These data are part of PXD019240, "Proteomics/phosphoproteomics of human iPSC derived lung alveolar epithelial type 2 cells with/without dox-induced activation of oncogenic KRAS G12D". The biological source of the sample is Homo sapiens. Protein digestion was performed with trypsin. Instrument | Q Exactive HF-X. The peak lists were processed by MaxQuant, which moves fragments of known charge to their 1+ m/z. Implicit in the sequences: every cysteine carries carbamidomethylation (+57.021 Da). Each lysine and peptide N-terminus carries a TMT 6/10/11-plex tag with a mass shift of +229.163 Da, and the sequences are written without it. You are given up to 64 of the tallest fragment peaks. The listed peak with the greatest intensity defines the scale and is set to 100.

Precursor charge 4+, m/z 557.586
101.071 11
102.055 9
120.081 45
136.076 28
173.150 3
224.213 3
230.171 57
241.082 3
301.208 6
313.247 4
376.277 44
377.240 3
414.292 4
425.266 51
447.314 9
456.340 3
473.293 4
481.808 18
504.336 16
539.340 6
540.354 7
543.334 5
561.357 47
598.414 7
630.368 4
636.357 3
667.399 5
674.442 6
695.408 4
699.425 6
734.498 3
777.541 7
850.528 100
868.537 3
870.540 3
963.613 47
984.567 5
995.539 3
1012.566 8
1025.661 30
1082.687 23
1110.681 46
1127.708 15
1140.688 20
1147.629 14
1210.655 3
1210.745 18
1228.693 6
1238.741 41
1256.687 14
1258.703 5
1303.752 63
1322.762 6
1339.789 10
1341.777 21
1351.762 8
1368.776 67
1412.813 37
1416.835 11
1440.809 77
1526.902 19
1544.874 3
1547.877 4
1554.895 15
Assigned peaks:
- y1, 376.28
- y2, 447.31
- y3, 504.34
- y4, 561.36
- y5, 674.44
- b1, 301.21
- b2, 414.29
- b3, 543.33
- b4, 630.37
- b7, 1012.57
- b9, 1256.69
- b11, 1440.81
- b7-NH3, 995.54
- b10-H2O, 1351.76
- a7, 984.57
- a9, 1228.69
- a11, 1412.81
- immonium E, 102.06
- immonium F, 120.08
- cleaved tag, 230.17
ID: ALESPERPFLAILGGAK, 99%
Molecular formula: C97[13C]8H173N23[15N]2O27 | Theoretical neutral mass: 2226.3142 Da | Protein: Phosphoglycerate kinase 1 (PGK1, P00558) | Residues: 200-216 | Observed mass: 2226.315 Da | Residues the ladder does not order: P5-R7, P8-F9, L10-A11